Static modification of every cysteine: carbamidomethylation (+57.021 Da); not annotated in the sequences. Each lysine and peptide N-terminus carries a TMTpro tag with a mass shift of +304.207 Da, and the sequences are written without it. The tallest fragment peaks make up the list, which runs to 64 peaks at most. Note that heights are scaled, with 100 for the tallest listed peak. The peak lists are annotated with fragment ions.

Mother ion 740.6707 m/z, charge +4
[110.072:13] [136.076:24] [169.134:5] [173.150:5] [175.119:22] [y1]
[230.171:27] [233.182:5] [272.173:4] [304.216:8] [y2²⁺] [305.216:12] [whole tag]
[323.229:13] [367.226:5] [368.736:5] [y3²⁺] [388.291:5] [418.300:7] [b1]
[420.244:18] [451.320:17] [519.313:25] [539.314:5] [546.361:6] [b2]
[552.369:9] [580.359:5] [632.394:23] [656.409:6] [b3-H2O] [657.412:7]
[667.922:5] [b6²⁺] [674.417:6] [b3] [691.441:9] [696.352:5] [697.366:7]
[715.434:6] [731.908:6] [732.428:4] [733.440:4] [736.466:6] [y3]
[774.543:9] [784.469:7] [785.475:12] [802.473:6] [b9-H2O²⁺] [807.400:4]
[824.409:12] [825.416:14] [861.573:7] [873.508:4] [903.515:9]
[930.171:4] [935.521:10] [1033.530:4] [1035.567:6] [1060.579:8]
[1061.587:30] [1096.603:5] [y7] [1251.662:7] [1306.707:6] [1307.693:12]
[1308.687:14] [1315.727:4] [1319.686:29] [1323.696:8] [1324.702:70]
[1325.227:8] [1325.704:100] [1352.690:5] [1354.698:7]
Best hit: LQQLKDETGELSSADEKR
Conf.: fairly high, 90%
Other possibilities: n/a
Modified residues: only the fixed ones
Formula: C108[13C]21H218N28[15N]6O43
Theoretical neutral mass: 2958.6444 Da
From protein: Regulator of nonsense transcripts 1 (Upf1, Q9EPU0)
Residues: 583-600
Residues the ladder does not order: L4-D6, E7-L11, S12-D15

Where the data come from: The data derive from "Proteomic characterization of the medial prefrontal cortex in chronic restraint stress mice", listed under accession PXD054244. Sample source (organism): Mus musculus. Sample details: material: medial prefrontal cortex. The protein sample was treated with trypsin for digestion. Spectrometer: Orbitrap Fusion Lumos.